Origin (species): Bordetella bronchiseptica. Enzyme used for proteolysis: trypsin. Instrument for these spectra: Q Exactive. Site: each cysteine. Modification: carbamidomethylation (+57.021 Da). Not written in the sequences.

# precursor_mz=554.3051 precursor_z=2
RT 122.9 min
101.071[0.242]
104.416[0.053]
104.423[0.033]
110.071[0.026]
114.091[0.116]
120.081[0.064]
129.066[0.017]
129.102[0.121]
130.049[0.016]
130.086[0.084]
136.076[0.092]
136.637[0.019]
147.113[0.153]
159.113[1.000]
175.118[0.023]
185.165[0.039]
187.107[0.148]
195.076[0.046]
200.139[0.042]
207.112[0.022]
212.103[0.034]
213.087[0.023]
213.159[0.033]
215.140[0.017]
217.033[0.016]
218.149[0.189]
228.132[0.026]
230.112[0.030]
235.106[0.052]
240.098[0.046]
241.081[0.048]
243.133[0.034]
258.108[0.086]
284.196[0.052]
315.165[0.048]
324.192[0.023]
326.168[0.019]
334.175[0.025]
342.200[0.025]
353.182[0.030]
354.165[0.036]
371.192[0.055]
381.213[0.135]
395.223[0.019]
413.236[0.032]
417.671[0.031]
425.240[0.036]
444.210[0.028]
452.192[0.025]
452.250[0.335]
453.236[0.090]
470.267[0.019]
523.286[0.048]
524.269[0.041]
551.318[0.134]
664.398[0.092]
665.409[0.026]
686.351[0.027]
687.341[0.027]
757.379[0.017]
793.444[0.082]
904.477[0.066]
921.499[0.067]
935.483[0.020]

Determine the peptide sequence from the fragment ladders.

The precursor is at m/z 554.3051, its charge is 2+, and its neutral mass is 1106.596 Da.

y series, C-terminal end first, starting from the mass of water plus a proton (19.018):
y1 147.113: +128.095 = K
y2 218.149: +71.036 = A
y3 381.213: +163.064 = Y
y4 452.250: +71.037 = A
y5 551.318: +99.068 = V
y6 664.398: +113.080 = L/I
y7 793.444: +129.046 = E
y8 921.499: +128.055 = Q
From: last y ion; to: whole peptide (MH+); difference: 186.10 = possibly S + V

The b ions, taken from the N-terminus, build up from a proton (1.007):
b2 187.107: +186.100 = possibly S + V
b3 315.165: +128.058 = Q
b4 444.210: +129.045 = E

So far the sequence reads (186.100 Da)QELVAYAK, with masses in place of the unread parts. Read L as L or I.

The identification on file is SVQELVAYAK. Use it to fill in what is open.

Gap 186.100 -> SV (186.100)
Its calculated mass is 1106.597 Da, and the precursor gives 1106.596.

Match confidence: 99%
Peaks accounted for: 101.071 -> Imm-Q | 129.102 -> y1-H2O | 130.086 -> y1-NH3 | 136.076 -> Imm-Y | 147.113 -> y1 | 159.113 -> a2 | 185.165 -> internal LV-CO | 187.107 -> b2 | 200.139 -> y2-H2O | 207.112 -> internal AY-CO | 213.159 -> internal LV | 215.140 -> internal EL-CO | 218.149 -> y2 | 228.132 -> internal VQ | 230.112 -> internal QE-CO | 235.106 -> internal AY | 240.098 -> internal QE-H2O | 243.133 -> internal EL | 258.108 -> internal QE | 284.196 -> internal LVA | 315.165 -> b3 | 324.192 -> y6-NH3++ | 334.175 -> internal VAY | 342.200 -> internal ELV | 353.182 -> internal QEL-H2O | 371.192 -> internal QEL | 381.213 -> y3 | 413.236 -> internal ELVA | 444.210 -> b4 | 452.250 -> y4 | 551.318 -> y5 | 664.398 -> y6 | 793.444 -> y7 | 904.477 -> y8-NH3 | 921.499 -> y8